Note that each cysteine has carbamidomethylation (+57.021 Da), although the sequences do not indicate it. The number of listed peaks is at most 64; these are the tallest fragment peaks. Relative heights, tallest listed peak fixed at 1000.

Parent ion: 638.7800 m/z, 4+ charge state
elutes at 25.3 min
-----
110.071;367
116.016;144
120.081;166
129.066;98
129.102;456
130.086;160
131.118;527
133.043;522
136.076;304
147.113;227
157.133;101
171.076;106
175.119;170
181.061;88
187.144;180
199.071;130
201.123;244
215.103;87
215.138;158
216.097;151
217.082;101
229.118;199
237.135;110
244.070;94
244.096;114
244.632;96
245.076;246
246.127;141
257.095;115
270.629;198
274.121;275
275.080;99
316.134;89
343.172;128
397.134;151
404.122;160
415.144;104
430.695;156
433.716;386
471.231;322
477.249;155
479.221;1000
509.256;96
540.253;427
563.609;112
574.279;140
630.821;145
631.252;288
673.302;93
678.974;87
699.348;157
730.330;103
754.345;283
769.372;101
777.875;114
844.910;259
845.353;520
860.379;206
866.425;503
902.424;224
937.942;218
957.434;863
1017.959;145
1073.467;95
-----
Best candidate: LCN(deam)ECADGSFHLSTRNPDGCLK [85%]
PTMs: deamidation on N3; Calculated mass: 2551.0890 Da; Mass error: +0.7 ppm; Bonds covered: 10 of 21; Organism: Homo sapiens; Neutral mass: 2551.091 Da
Fragment matches: 147.113 is y1; 477.249 is y4; 574.279 is y10 2+; 630.821 is y11 2+; 699.348 is y12 2+; 844.910 is y15 2+; 563.609 is y15 3+; 902.424 is y16 2+; 937.942 is y17 2+; 1017.959 is y18 2+; 678.974 is y18 3+; 274.121 is b2; 129.102 is y1-H2O; 130.086 is y1-NH3; 471.231 is y8-H2O 2+; 1073.467 is y19-H2O 2+; 246.127 is a2; 404.122 is int CADG; 110.071 is immonium H; 120.081 is immonium F; 133.043 is immonium C(cam)

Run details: The sample was obtained from Homo sapiens. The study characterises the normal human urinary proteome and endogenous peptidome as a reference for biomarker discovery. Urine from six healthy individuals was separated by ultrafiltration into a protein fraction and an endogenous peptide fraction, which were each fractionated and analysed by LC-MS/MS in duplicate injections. Sample conditions: material: urine; clinical group: healthy; extract: protein fraction (ultrafiltration retentate, digested); fraction: fraction 7-9; method: LC-MS/MS, Q Exactive. Fragmentation | HCD.